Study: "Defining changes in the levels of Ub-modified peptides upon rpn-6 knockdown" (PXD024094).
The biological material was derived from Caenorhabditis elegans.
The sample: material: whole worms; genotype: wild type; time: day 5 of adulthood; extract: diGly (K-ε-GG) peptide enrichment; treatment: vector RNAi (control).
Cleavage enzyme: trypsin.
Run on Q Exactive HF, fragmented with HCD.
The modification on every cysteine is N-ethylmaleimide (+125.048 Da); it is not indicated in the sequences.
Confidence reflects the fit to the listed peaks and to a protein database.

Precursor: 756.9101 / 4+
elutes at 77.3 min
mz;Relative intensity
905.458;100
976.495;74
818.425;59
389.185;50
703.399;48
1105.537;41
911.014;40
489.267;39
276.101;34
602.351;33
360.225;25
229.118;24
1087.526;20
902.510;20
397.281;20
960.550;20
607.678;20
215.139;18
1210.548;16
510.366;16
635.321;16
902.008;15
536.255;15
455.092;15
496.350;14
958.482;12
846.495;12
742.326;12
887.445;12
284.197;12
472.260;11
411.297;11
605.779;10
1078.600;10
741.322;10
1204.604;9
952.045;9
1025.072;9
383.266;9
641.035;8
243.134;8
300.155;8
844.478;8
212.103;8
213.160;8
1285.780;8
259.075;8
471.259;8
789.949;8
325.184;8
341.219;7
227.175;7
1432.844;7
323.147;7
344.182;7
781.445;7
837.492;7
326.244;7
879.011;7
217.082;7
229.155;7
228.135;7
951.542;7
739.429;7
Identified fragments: y3 +NVK at 360.23 | y4 +E at 489.27 | y5 +I at 602.35 | y6 +T at 703.40 | y7 +D at 818.43 | y8 +S at 905.46 | y9 +A at 976.50 | y10 +E at 1105.54 | y11 +V at 1204.60 | b2 +M(ox)Q at 276.10 | b3 +I at 389.19 | b4 +F at 536.26 | b5 +V at 635.32 | b9 at 1078.60 | b13^2+ at 739.43 | b14^2+ +T at 789.95 | b15^2+ +L at 846.50 | b16^2+ +E at 911.01 | b16^3+ at 607.68 | b17^2+ +V at 960.55 | b18^2+ +E at 1025.07 | y2-NH3 at 229.16 | y4-H2O at 471.26 | y8-H2O at 887.45 | y9-H2O at 958.48 | y10-H2O at 1087.53 | b2-CH4SO at 212.10 | b2-NH3 at 259.08 | b3-CH4SO at 325.18 | b15-H2O^2+ at 837.49 | b16-H2O^2+ at 902.01 | b17-H2O^2+ at 951.54 | TL internal at 215.14 | DT internal at 217.08 | EV internal at 229.12 | LE internal at 243.13 | VEA internal at 300.16 | TLE internal at 344.18 | b16-H2O^2+ M+1 at 902.51 | b17-H2O^2+ M+1 at 952.05
Best match: M(ox)QIFVKTLTGKTITLEVEASDTIENVK (confidence 0.99)
Mods: oxidation on M1 | Formula: C133H226N32O45S | Monoisotopic mass: 3023.6101 Da | Precursor error: +0.4 ppm | Matched intensity: 78% | Backbone bonds with an ion: 17 of 26 | Order taken from the database: M1-Q2, K6-T9, G10-I13, N25-K27